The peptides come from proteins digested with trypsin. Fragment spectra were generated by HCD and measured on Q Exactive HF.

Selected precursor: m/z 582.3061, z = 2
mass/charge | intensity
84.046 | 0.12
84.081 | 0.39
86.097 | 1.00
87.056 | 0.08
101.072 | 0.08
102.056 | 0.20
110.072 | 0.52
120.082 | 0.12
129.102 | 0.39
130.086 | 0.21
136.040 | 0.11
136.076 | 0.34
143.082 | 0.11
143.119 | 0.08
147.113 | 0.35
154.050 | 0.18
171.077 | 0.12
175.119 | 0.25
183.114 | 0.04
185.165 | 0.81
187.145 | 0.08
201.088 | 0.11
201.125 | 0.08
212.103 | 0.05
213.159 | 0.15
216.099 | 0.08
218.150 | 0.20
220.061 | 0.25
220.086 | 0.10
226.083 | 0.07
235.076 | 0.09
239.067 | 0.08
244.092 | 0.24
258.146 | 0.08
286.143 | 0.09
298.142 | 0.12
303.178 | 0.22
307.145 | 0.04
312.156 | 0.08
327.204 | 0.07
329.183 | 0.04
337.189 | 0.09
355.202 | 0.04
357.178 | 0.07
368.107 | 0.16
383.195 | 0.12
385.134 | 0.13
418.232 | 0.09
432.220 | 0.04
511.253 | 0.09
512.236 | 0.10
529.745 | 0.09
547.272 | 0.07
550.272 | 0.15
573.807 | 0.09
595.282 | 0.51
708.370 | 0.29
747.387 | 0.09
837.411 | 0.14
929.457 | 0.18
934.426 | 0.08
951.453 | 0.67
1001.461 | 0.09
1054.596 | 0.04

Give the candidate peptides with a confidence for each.
LVNEIYEQR 0.99

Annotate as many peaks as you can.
[(175.119, "y1"), (303.178, "y2"), (432.220, "y3"), (595.282, "y4"), (298.142, "y4 2+"), (708.370, "y5"), (837.411, "y6"), (951.453, "y7"), (213.159, "b2"), (327.204, "b3"), (934.426, "y7-NH3"), (185.165, "a2"), (216.099, "internal-NE-CO"), (226.083, "internal-NE-H2O"), (244.092, "internal-NE"), (357.178, "internal-NEI"), (84.046, "imm(E-H2O)"), (86.097, "imm(L/I)"), (87.056, "imm(N)"), (101.072, "imm(Q)"), (102.056, "imm(E)"), (136.076, "imm(Y)")]

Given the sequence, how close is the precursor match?
Calculation gives m/z 582.3064, hence an error of -0.5 ppm.

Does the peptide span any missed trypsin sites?
The peptide contains none.

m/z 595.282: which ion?
The peak at m/z 595.282 is the ion y4, which here means the last 4 residues (YEQR), charge 1+.

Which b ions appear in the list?
b2 and b3.